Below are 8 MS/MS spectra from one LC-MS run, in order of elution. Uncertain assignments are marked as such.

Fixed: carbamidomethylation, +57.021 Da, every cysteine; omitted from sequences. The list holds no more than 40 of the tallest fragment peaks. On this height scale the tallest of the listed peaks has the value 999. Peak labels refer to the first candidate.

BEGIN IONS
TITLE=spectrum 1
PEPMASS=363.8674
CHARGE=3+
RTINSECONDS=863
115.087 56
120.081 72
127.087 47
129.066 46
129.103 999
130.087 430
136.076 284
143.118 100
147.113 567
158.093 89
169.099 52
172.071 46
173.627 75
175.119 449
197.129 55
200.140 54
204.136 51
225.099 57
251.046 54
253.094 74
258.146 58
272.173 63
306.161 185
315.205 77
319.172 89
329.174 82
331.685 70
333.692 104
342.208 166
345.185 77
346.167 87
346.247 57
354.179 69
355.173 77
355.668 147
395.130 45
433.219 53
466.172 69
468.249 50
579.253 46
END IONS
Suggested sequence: no reliable match
Measured neutral mass: 1088.580 Da

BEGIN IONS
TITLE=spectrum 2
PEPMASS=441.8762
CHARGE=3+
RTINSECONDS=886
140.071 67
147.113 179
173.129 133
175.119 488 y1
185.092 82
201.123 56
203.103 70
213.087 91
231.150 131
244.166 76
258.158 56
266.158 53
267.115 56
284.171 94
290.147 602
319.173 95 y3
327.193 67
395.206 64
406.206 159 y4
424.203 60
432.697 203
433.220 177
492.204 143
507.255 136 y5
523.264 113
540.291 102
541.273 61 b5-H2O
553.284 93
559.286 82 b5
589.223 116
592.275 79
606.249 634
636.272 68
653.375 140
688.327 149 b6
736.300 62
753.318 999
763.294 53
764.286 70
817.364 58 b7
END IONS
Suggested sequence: VRESSEETSSGR
Reliability: 0.95
Modifications: none; Theoretical neutral mass: 1322.6062 Da; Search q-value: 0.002; Protein match: Heterochromatin protein 1 (733127, Q1HPP1); Location: 87-98; Protein's organism: Bombyx mori; Measured neutral mass: 1322.607 Da
Probably co-isolated: KFNSDDR/2 at m/z 441.21, with y2 290.147, y4 492.204, b5 592.275, y5 606.249, y6 753.318

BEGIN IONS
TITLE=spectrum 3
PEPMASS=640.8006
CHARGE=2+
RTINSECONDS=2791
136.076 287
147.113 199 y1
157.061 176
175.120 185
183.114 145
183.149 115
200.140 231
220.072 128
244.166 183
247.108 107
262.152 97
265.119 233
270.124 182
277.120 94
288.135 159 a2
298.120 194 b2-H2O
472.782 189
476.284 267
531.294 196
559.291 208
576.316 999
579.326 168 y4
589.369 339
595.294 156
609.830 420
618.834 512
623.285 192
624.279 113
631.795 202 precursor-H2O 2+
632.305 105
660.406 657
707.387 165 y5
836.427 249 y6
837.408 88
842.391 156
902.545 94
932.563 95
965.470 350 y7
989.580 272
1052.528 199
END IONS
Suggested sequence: EWEEQFREK
Reliability: 0.95
Modifications: none; Theoretical neutral mass: 1279.5833 Da; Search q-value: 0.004; Protein match: Cytochrome b5 heme-binding domain-containing protein (A0A8R2R2Y2); Location: 140-148; Protein's organism: Bombyx mori; Measured neutral mass: 1279.587 Da

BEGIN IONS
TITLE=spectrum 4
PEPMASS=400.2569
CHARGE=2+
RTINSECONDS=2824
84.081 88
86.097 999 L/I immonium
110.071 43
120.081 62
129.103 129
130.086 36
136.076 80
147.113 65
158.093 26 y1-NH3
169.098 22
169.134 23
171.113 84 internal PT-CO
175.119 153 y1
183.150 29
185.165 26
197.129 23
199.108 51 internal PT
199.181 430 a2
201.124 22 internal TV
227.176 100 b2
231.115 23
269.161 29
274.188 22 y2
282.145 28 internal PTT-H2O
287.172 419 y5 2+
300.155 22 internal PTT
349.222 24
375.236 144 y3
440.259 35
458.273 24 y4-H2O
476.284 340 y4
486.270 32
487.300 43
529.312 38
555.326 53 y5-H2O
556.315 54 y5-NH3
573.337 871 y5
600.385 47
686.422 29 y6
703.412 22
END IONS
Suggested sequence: ILPTTVR
Reliability: 0.98
Modifications: none; Theoretical neutral mass: 798.4963 Da; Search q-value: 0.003; Measured neutral mass: 798.499 Da

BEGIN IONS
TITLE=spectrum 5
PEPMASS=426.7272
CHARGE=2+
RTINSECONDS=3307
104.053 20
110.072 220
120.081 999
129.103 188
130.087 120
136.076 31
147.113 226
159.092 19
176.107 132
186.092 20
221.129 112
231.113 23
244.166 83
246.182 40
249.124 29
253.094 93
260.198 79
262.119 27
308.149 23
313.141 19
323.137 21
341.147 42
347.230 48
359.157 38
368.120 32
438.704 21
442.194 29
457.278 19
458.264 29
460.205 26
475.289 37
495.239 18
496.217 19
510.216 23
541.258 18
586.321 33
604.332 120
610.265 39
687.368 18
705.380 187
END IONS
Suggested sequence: not identified
Measured neutral mass: 851.440 Da

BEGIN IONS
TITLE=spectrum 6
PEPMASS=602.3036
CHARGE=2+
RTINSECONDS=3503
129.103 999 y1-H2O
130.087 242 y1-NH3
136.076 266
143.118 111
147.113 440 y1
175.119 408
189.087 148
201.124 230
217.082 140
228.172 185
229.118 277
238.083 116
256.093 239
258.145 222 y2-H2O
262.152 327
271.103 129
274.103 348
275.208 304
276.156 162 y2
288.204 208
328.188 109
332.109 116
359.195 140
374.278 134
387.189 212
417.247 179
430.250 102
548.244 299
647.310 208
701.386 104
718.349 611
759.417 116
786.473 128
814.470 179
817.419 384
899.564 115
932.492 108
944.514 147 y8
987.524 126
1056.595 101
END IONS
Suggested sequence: VCDNLNLVEK
Reliability: 0.70
Measured neutral mass: 1202.593 Da

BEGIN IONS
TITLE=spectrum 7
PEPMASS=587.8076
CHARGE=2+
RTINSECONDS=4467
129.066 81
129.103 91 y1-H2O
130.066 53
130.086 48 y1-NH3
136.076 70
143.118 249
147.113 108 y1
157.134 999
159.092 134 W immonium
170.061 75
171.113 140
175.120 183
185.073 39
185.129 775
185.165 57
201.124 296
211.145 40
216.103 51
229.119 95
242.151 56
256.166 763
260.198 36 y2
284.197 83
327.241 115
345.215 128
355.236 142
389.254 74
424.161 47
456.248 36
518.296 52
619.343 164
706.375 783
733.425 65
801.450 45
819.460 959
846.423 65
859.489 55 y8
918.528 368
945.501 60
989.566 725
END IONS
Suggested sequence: WENSVEGIIK
Reliability: 0.60
Measured neutral mass: 1173.601 Da
Probably co-isolated: AIAVLSTETIR/2 at m/z 587.35, with y1 175.120, b2 185.129, b3 256.166, b4 355.236, y3 389.254, y4 518.296, y5 619.343, y6 706.375, y7 819.460, y8 918.528, y9 989.566

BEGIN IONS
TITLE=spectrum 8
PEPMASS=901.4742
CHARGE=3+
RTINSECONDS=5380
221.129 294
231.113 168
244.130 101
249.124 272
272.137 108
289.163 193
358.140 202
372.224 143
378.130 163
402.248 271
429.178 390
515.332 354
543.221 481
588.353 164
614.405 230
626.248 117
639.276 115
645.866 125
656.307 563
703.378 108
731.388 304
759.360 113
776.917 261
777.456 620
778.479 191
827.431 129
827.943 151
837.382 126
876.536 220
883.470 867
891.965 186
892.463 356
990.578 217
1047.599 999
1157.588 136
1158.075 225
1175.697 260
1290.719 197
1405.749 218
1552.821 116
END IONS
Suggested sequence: no peptide assigned
Measured neutral mass: 2701.401 Da

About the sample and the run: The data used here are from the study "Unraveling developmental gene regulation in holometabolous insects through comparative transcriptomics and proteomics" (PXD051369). Biological source: Bombyx mori. Recorded for this sample: material: whole animal; time: pupa, day 3 post-pupation; stage: pupa. Digestion: trypsin. These are HCD spectra acquired on Orbitrap Exploris 480.